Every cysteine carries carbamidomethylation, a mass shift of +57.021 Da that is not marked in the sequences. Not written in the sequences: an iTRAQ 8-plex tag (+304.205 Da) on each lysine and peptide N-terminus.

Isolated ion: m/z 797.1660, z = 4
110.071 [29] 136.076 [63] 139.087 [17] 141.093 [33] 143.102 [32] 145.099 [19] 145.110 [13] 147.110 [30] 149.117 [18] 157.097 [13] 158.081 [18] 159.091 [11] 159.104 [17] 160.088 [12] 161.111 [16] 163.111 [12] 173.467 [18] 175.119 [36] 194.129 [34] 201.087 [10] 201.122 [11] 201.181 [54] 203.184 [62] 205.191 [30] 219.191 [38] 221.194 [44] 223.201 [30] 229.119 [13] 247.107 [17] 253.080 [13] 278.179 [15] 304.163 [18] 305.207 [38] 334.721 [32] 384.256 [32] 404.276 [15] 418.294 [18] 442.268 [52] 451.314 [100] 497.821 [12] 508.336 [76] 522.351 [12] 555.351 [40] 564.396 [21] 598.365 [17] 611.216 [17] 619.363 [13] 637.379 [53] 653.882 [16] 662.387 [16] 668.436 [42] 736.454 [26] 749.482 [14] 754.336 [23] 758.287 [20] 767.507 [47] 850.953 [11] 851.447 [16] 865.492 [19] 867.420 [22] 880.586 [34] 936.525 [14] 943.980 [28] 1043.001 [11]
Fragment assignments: {"y1 +K": 451.314, "y2 +G": 508.336, "y3 +E": 637.379, "y4 +V": 736.454, "y5 +E": 865.492, "y6 +A": 936.525, "b1 +H": 442.268, "b2 +I": 555.351, "b2²⁺": 278.179, "b3 +L": 668.436, "b3²⁺": 334.721, "b4 +V": 767.507, "b4²⁺": 384.256, "b5 +I": 880.586, "b6²⁺ +N": 497.821, "b8²⁺ +NS": 598.365, "b9²⁺ +Q": 662.387, "b12²⁺ +FDD": 850.953, "b14²⁺ +EG": 943.980, "y3-H2O": 619.363, "b4-H2O": 749.482, "b9-NH3²⁺": 653.882, "int(GV)": 157.097, "int(AE)": 201.087, "int(EV-CO)": 201.122, "int(EV)": 229.119, "imm. H": 110.071, "imm. Y": 136.076, "b12²⁺ iso1": 851.447}
Candidates, best first:
* HILVINNSQFDDEGVYTAEVEGK	99%
Modifications: only the fixed ones
Chemical formula: C127[13C]14H221N35[15N]2O46
Calculated monoisotopic mass: 3184.6502 Da
Order not fixed by the main ion series: N7-S8, F10-D12, E13-G14, V15-T17

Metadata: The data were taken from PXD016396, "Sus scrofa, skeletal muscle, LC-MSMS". The sample was prepared from Sus scrofa domesticus. Experimental condition: run type: fraction series; strain: Duroc x Landrace x Large White crossbred; material: longissimus dorsi skeletal muscle; multiplexed diets: control (1.31% lysine), lysine deficiency (0.83% lysine), lysine rescue, pooled reference; fraction: 10. The proteins had been digested by trypsin. Fragmentation was carried out by HCD, with Orbitrap Fusion as the instrument.